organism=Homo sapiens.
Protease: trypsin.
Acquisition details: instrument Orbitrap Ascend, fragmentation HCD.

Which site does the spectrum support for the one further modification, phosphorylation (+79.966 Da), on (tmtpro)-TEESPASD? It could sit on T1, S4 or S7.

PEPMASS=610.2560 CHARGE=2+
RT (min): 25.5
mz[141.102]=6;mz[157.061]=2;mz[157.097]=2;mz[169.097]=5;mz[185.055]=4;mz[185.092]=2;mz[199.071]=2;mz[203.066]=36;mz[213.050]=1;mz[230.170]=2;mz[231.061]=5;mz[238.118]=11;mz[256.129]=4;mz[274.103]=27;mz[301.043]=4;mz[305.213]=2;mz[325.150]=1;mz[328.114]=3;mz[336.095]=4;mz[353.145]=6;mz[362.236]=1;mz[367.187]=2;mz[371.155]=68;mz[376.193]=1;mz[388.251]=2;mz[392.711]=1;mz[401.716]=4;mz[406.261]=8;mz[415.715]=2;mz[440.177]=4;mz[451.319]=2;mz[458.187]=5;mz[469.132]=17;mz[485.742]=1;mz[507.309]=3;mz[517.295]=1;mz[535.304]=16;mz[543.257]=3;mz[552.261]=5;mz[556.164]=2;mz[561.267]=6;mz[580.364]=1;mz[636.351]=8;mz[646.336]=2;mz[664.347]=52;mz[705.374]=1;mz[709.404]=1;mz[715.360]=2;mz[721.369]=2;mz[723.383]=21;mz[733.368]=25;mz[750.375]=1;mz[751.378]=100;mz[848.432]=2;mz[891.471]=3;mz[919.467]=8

S7 is the site: (tmtpro)-TEESPAS(ph)D. What is seen for y4 at 469.132, b4 at 751.378 and b6 at 919.467 fits S7 and does not fit S4. Checked against y4 at 469.132, b3 at 664.347 and b4 at 751.378: S7 fits, no fit for T1.

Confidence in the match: 99%
Ion assignments: PA-CO internal = 141.10, SP-CO internal = 157.10, PA internal = 169.10, SP internal = 185.09, y2-H3PO4 = 203.07, SPA-H2O internal = 238.12, SPA internal = 256.13, y3-H3PO4 = 274.10, y2 = 301.04, tag ion = 305.21, PAS(ph) internal = 336.10, y4-H3PO4 = 371.16, b1 = 406.26, y5-H3PO4 = 458.19, y4 = 469.13, a2 = 507.31, b2-H2O = 517.30, b2 = 535.30, y5 = 556.16, parent-H3PO4++ = 561.27, a3 = 636.35, b3-H2O = 646.34, b3 = 664.35, a4 = 723.38, b4-H2O = 733.37, b4 = 751.38, b5 = 848.43, a6 = 891.47, b6 = 919.47